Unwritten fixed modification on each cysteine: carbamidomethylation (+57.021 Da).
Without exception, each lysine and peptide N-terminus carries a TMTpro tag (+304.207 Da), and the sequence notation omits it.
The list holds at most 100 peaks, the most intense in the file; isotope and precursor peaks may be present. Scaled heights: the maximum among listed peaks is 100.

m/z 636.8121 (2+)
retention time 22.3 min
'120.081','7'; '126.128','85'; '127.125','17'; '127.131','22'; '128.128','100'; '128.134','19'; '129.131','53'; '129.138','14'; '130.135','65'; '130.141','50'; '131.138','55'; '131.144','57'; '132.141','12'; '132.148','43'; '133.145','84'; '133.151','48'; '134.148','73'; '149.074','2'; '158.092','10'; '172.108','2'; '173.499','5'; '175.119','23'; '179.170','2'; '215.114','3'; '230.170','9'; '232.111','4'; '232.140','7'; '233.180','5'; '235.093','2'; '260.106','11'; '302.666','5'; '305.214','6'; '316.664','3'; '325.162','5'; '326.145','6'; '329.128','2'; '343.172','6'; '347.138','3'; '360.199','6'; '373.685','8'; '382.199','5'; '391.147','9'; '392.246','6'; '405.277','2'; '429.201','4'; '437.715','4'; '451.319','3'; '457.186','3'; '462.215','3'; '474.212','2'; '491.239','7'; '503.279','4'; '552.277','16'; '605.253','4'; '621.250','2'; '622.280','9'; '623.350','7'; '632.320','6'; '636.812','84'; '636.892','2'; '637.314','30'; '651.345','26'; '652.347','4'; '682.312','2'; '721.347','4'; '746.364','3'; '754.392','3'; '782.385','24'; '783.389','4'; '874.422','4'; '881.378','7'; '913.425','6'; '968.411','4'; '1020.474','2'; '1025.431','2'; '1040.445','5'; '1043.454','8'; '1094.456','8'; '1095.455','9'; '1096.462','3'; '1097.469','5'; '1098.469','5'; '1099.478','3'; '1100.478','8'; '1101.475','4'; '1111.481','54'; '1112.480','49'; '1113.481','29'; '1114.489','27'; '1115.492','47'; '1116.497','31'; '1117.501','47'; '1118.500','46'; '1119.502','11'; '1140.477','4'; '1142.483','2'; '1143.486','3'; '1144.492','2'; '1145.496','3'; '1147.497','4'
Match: SCVMMQGR (very strong, 99%)
Formula: C44[13C]7H90N14[15N]2O15S3
Calculated mass: 1271.6109 Da
Error: -1.0 ppm
Matched intensity: 67%
Source protein: Purine nucleoside phosphorylase (Pnp, P85973)
Order taken from the database: none
Fragment ions:
m/z 126.13: reporter ion
m/z 127.13: reporter ion
m/z 127.13: reporter ion
m/z 128.13: reporter ion
m/z 128.13: reporter ion
m/z 129.13: reporter ion
m/z 129.14: reporter ion
m/z 130.14: reporter ion
m/z 130.14: reporter ion
m/z 131.14: reporter ion
m/z 131.14: reporter ion
m/z 132.14: reporter ion
m/z 132.15: reporter ion
m/z 133.15: reporter ion
m/z 133.15: reporter ion
m/z 134.15: reporter ion
m/z 158.09: y1-NH3
m/z 175.12: y1
m/z 215.11: y2-NH3
m/z 232.14: y2
m/z 305.21: cleaved tag
m/z 343.17: y3-NH3
m/z 360.20: y3
m/z 391.15: internal CVM
m/z 392.25: b1
m/z 474.21: y4-NH3
m/z 491.24: y4
m/z 552.28: b2
m/z 605.25: y5-NH3
m/z 622.28: y5
m/z 623.35: a3
m/z 636.81: precursor++
m/z 637.31: precursor++ isotope
m/z 651.35: b3
m/z 652.35: b3 isotope
m/z 721.35: y6
m/z 754.39: a4
m/z 782.39: b4
m/z 783.39: b4 isotope
m/z 881.38: y7
m/z 913.43: b5

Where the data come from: Derived from Rattus norvegicus. The sample: material: whole brain. Proteins were digested with trypsin. The spectra come from Orbitrap Fusion, and fragmentation was by HCD.